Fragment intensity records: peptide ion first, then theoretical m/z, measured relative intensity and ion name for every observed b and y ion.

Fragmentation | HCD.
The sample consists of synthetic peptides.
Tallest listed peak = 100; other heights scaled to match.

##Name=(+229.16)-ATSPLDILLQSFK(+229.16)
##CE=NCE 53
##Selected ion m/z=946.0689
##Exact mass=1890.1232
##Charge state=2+
MZ;Int.;label
301.21;100;b1
376.28;21;y1
402.26;56;b2
489.29;43;b3
523.34;7;y2
586.34;1;b4
610.38;5;y3
699.42;6;b5
738.43;1;y4
814.45;48;b6
927.53;3;b7
$$$$

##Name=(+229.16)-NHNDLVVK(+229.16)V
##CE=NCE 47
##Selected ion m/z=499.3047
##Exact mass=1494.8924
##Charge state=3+
MZ;Int.;label
241.14;25;b2²⁺
298.16;33;b3²⁺
344.21;48;b1
355.67;100;b4²⁺
412.22;1;b5²⁺
475.34;36;y2
481.27;35;b2
574.41;25;y3
595.32;4;b3
673.48;7;y4
710.34;18;b4
823.43;1;b5
$$$$

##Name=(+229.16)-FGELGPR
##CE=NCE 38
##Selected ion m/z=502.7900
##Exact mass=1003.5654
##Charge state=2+
MZ;Int.;label
175.12;27;y1
272.17;10;y2
329.19;10;y3
377.24;17;b1
434.26;13;b2
442.28;60;y4
563.30;100;b3
628.34;23;y6
676.39;30;b4
733.41;47;b5
$$$$

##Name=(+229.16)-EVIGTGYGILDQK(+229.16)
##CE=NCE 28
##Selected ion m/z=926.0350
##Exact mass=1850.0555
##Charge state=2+
MZ;Int.;label
359.21;34;b1
376.28;32;y1
458.28;52;b2
504.33;100;y2
571.37;43;b3
619.36;15;y3
628.39;16;b4
729.43;15;b5
732.45;16;y4
786.46;8;b6
902.55;22;y6
949.52;11;b7
1006.54;5;b8
1065.61;5;y7
1119.62;10;b9
1122.64;10;y8
1232.71;7;b10
1280.70;19;y10
1347.74;25;b11
1393.79;12;y11
1492.86;7;y12
$$$$